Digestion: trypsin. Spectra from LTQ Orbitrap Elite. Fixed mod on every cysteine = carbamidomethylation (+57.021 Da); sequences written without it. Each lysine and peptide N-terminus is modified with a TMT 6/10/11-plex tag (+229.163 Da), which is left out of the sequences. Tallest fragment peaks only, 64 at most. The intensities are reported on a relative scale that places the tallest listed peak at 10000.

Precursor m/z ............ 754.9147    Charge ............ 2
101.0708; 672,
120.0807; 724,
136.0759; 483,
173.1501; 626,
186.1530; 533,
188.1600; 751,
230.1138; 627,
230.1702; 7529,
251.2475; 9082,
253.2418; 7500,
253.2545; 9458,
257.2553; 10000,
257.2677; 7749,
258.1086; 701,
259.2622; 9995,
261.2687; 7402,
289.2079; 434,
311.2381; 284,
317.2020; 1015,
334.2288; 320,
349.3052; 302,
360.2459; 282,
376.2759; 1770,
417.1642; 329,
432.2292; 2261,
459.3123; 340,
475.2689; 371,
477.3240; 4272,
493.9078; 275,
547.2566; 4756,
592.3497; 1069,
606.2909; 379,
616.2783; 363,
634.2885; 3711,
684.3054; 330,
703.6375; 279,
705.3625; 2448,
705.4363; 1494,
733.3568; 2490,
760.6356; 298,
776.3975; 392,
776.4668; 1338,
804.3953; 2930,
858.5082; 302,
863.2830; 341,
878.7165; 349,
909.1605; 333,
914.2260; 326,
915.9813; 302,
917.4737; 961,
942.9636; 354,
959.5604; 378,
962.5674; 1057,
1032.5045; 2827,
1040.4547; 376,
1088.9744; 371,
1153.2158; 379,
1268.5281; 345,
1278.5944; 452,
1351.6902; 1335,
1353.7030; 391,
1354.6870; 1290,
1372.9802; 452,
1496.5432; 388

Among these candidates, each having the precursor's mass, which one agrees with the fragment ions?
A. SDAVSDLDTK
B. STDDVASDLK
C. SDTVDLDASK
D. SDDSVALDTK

Candidate D. Match counts for b and y ions: 9 for A, 2 for B, 3 for C and 14 for D.

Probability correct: 99%
Peaks accounted for: 230.1702 -> cleaved tag; 547.2566 -> b3; 477.3240 -> y2; 634.2885 -> b4; 804.3953 -> b6; 1032.5045 -> b8; 733.3568 -> b5; 705.3625 -> a5; 432.2292 -> b2; 376.2759 -> y1; 705.4363 -> y4; 776.4668 -> y5; 592.3497 -> y3; 962.5674 -> y7; 317.2020 -> b1; 917.4737 -> b7; 289.2079 -> a1; 776.3975 -> a6; 606.2909 -> a4; 616.2783 -> b4-H2O; 459.3123 -> y2-H2O; 417.1642 -> internal-DDSV; 858.5082 -> y6-NH3